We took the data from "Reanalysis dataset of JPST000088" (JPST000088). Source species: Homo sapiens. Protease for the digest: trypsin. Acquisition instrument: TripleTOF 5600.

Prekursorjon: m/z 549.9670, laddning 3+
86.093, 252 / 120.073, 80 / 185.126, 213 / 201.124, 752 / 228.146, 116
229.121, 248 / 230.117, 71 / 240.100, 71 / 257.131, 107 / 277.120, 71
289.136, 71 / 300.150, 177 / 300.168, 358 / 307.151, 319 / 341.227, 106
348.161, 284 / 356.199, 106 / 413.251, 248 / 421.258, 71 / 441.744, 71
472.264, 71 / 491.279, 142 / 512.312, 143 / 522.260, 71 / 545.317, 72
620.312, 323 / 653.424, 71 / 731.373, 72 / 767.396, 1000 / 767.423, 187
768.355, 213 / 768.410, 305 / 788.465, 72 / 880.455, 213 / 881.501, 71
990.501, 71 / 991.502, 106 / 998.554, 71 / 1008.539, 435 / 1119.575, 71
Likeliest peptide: DIALVQQLFEALC[Carbamidomethyl]K [90%]
Calculated mass: 1646.8702 Da | From protein: Proteasome adapter and scaffold protein ECM29 (ECPAS, Q5VYK3) | Position in protein: 437-450 | Observed mass: 1646.879 Da
Matched peaks:
86.093, 252 [?] / 120.073, 80 [?] / 185.126, 213 [?] / 201.124, 752 [a(2)] / 228.146, 116 [?]
229.121, 248 [b(2)] / 230.117, 71 [?] / 240.100, 71 [?] / 257.131, 107 [?] / 277.120, 71 [?]
289.136, 71 [?] / 300.150, 177 [b(3)] / 300.168, 358 [?] / 307.151, 319 [?] / 341.227, 106 [?]
348.161, 284 [?] / 356.199, 106 [?] / 413.251, 248 [?] / 421.258, 71 [?] / 441.744, 71 [?]
472.264, 71 [?] / 491.279, 142 [?] / 512.312, 143 [b(5)] / 522.260, 71 [?] / 545.317, 72 [?]
620.312, 323 [y(5)] / 653.424, 71 [?] / 731.373, 72 [?] / 767.396, 1000 [?] / 767.423, 187 [?]
768.355, 213 [?] / 768.410, 305 [b(7)] / 788.465, 72 [?] / 880.455, 213 [y(7)] / 881.501, 71 [b(8)]
990.501, 71 [y(8)-H2O] / 991.502, 106 [y(8)-NH3] / 998.554, 71 [?] / 1008.539, 435 [?] / 1119.575, 71 [?]